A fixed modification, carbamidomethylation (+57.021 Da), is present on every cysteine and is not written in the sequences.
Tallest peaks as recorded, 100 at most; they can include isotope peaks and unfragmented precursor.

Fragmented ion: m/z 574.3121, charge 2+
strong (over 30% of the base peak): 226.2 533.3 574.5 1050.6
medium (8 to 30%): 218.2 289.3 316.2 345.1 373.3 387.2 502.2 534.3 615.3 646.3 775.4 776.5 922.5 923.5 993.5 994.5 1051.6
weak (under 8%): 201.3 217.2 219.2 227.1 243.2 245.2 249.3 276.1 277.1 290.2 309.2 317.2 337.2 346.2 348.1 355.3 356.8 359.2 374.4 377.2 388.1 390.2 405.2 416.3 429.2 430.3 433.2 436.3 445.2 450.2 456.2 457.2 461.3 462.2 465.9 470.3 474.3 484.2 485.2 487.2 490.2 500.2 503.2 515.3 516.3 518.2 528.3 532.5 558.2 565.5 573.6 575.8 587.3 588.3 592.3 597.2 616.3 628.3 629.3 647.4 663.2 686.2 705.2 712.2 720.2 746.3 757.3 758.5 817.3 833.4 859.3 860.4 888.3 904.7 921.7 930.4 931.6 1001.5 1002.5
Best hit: PGAFEIPFAAK
Posterior probability: 99%
Modifications: none
Elemental formula: C56H82N12O14
Calculated monoisotopic mass: 1146.6073 Da
Share of listed intensity explained: 64%
Bond coverage: 10 of 10
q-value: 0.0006
Protein match: 6,7-dimethyl-8-ribityllumazine synthase (ribH, P11998)
Residues: 54-64
Neutral mass: 1146.610 Da
Fragment ions:
- y2, 218.2
- y3, 289.3
- y4, 436.3
- y5, 533.3
- y6, 646.3
- y7, 775.4
- y8, 922.5
- y9, 993.5
- y10, 1050.6
- b3, 226.2
- b4, 373.3
- b5, 502.2
- b6, 615.3
- b7, 712.2
- b8, 859.3
- b9, 930.4
- b10, 1001.5
- y5-H2O, 515.3
- b5-H2O, 484.2
- a4, 345.1
- a6, 587.3
- b4 13C, 374.4
- b5-H2O 13C, 485.2
- b5 13C, 503.2
- y5 13C, 534.3
- b6 13C, 616.3
- y6 13C, 647.4
- y7 13C, 776.5
- b8 13C, 860.4
- y8 13C, 923.5
- y9 13C, 994.5
- b10 13C, 1002.5
- y10 13C, 1051.6

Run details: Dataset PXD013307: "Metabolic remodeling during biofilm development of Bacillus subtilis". The sample was sourced from Bacillus subtilis subsp. subtilis NCIB 3610 = ATCC 6051 = DSM 10. Conditions of this sample: strain: NCIB 3610; material: pellicle biofilm cells; time: 28 h. Protease for the digest: trypsin. Fragmentation | HCD. Fragment masses are of low resolution, good to about 0.5 m/z.